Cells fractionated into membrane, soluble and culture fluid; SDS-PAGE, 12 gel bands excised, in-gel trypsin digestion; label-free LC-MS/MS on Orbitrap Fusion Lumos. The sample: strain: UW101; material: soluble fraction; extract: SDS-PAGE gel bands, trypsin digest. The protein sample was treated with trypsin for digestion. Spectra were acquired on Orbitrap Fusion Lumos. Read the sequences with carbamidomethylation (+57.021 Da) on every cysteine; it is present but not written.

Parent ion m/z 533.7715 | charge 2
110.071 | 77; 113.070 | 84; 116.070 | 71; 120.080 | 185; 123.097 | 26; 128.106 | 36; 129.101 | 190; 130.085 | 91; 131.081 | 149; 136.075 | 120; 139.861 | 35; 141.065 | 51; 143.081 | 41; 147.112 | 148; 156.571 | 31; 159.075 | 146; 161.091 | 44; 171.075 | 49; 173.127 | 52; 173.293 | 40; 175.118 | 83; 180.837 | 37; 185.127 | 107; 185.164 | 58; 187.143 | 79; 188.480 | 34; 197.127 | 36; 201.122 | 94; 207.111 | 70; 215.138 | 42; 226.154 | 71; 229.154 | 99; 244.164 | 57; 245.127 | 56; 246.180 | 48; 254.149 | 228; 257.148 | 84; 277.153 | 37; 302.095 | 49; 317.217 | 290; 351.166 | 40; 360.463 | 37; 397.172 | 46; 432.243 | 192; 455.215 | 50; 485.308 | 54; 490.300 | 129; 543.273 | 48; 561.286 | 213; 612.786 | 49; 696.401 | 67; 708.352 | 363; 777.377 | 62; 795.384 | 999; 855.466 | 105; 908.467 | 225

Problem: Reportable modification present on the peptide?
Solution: No, none.

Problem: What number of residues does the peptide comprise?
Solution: Residue count: 10.

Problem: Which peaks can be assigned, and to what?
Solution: [(147.112, "y1+"), (317.217, "y3+"), (432.243, "y4+"), (561.286, "y5+"), (708.352, "y6+"), (795.384, "y7+"), (908.467, "y8+"), (159.075, "b2+"), (129.101, "y1-H2O+"), (130.085, "y1-NH3+"), (543.273, "y5-H2O+"), (777.377, "y7-H2O+"), (141.065, "b2-H2O+"), (254.149, "b3-H2O+"), (131.081, "a2+"), (244.164, "a3+"), (173.127, "internal LS-CO"), (187.143, "internal TL-CO"), (197.127, "internal TL-H2O"), (201.122, "internal LS"), (215.138, "internal TL"), (302.095, "internal EDG"), (120.080, "immonium F")]

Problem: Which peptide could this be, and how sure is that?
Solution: GTLSFEDGLK 0.99

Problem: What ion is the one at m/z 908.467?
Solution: It is y8+ at m/z 908.467: the last 8 residues (LSFEDGLK), charge 1+.

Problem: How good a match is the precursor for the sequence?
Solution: Calc. m/z 533.7744, error -5.4 ppm.

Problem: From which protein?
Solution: Malonyl CoA-acyl carrier protein transacylase (Fjoh_1730, A5FJ54), residues 98 to 107.